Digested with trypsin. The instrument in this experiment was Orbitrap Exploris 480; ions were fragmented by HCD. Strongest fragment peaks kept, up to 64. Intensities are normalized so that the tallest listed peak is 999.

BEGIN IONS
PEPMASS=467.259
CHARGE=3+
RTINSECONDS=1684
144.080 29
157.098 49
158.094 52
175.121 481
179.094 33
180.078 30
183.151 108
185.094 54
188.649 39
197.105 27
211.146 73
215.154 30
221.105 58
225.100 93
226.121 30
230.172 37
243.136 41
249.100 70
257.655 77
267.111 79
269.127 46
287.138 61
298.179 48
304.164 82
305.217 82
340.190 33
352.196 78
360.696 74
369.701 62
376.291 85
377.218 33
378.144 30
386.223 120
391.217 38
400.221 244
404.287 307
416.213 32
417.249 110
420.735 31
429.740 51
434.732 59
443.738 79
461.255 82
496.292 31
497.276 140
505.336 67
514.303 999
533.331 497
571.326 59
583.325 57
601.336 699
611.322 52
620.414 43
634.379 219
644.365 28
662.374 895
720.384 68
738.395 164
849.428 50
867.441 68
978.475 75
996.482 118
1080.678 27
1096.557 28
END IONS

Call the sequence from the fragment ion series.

The precursor is at m/z 467.259, its charge is 3+, and its neutral mass is 1398.755 Da.

y series, read from the C-terminus, beginning at water plus a proton (19.018):
y1 175.121: +156.103 = R
y2 304.164: +129.043 = E
y3 417.249: +113.085 = L/I
y4 514.303: +97.054 = P
y5 601.336: +87.033 = S
y6 738.395: +137.059 = H
y7 867.441: +129.046 = E
y8 996.482: +129.041 = E
Delta (MH+ - last y): 403.28 = V with the terminal +304.21

b ions in order from the N-terminus, measured from a proton (1.007):
b1 404.287: +403.280 = V with the terminal +304.21
b2 533.331: +129.044 = E
b3 662.374: +129.043 = E

Result: (tmtpro)-VEEHSPLER, 1398.743 Da (calculated). Caveat: nothing in these steps tells L from I.

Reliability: 0.99
Assignments: y1 at 175.12, y2 at 304.16, y3 at 417.25, y4 at 514.30, y4²⁺ at 257.66, y5 at 601.34, y6 at 738.40, y6²⁺ at 369.70, y7 at 867.44, y8 at 996.48, b1 at 404.29, b2 at 533.33, b3 at 662.37, b4²⁺ at 400.22, b5²⁺ at 443.74, y1-NH3 at 158.09, y2-NH3 at 287.14, y4-H2O at 496.29, y4-NH3 at 497.28, y5-H2O at 583.33, y6-H2O at 720.38, y6-H2O²⁺ at 360.70, y7-H2O at 849.43, y8-H2O at 978.48, b3-H2O at 644.37, b4-H2O²⁺ at 391.22, b5-H2O²⁺ at 434.73, a1 at 376.29, a2 at 505.34, a3 at 634.38, parent-H2O³⁺ at 461.26, SP-CO internal at 157.10, PL-CO internal at 183.15, SP internal at 185.09, HS-CO internal at 197.11, PL internal at 211.15, HS internal at 225.10, LE internal at 243.14, EH-H2O internal at 249.10, EH internal at 267.11, SPL internal at 298.18, PLE internal at 340.19, whole tag at 305.22